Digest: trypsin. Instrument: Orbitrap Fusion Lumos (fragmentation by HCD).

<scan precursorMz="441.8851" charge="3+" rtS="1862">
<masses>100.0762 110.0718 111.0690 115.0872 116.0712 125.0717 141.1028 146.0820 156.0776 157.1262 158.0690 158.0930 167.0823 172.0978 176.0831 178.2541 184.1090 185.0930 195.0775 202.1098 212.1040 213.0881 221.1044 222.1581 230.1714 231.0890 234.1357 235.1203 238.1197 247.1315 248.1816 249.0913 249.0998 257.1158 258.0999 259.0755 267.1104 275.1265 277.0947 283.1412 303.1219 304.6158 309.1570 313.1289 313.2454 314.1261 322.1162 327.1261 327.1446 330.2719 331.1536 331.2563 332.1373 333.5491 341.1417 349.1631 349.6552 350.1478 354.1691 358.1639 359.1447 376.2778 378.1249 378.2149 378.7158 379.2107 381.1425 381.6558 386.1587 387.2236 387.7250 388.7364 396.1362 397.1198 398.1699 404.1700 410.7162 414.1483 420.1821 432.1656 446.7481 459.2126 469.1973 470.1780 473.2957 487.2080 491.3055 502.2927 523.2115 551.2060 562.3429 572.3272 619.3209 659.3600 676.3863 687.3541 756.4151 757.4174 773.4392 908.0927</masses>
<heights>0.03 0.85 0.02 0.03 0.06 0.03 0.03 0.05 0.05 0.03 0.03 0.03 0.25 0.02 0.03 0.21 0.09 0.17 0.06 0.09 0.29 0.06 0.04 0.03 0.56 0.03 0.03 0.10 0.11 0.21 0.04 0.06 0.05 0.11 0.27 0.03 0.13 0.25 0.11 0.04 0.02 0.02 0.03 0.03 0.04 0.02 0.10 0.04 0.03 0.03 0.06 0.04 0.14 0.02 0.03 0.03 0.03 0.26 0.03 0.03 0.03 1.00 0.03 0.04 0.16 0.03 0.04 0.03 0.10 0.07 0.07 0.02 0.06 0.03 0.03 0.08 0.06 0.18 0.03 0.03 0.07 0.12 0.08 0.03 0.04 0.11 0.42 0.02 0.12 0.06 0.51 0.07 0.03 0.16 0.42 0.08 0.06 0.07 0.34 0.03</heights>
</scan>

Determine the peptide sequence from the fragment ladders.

Neutral mass 1322.633 Da (precursor m/z 441.8851, 3+).

y ladder as read from the C-terminus, with water plus a proton (19.018) as the base:
y1 376.2778: +357.2600 = K(+229.16)
y2 491.3055: +115.0277 = D
y3 562.3429: +71.0374 = A
y4 676.3863: +114.0434 = N
y5 773.4392: +97.0529 = P
Mass difference, last y ion to MH+: 550.20 = residues left unassigned

The b-ion series, read from the N-terminus, with a start of 1.007 (one proton):
b(n) 414.1483: +413.1410 = residues left unassigned
b(n) 551.2060: +137.0577 = H

From these steps alone: <gap 413.1410>HPNADK(tmt).

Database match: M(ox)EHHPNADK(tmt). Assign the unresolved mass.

M(ox)EH accounts for the 413.1410 gap (calc. 413.137).
The peptide's calculated mass is 1322.624 Da.

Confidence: 0.95
Peak identities: 110.0718 -> Imm-H, 184.1090 -> internal-PN-CO, 212.1040 -> internal-PN, 213.0881 -> b2-CH4SO, 230.1714 -> cleaved tag, 235.1203 -> internal-HP, 247.1315 -> internal-HH-CO, 249.0913 -> a2, 249.0998 -> internal-EH-H2O, 259.0755 -> b2-H2O, 267.1104 -> internal-EH, 275.1265 -> internal-HH, 283.1412 -> internal-PNA, 349.1631 -> internal-HPN, 350.1478 -> b3-CH4SO, 376.2778 -> y1, 378.2149 -> y5-H2O 2+, 381.6558 -> b6 2+, 386.1587 -> internal-EHH-H2O, 387.2236 -> y5 2+, 396.1362 -> b3-H2O, 398.1699 -> internal-PNAD, 404.1700 -> internal-EHH, 414.1483 -> b3, 446.7481 -> y6-H2O 2+, 473.2957 -> y2-H2O, 487.2080 -> b4-CH4SO, 491.3055 -> y2, 523.2115 -> a4, 551.2060 -> b4, 562.3429 -> y3, 659.3600 -> y4-NH3, 676.3863 -> y4, 756.4151 -> y5-NH3, 773.4392 -> y5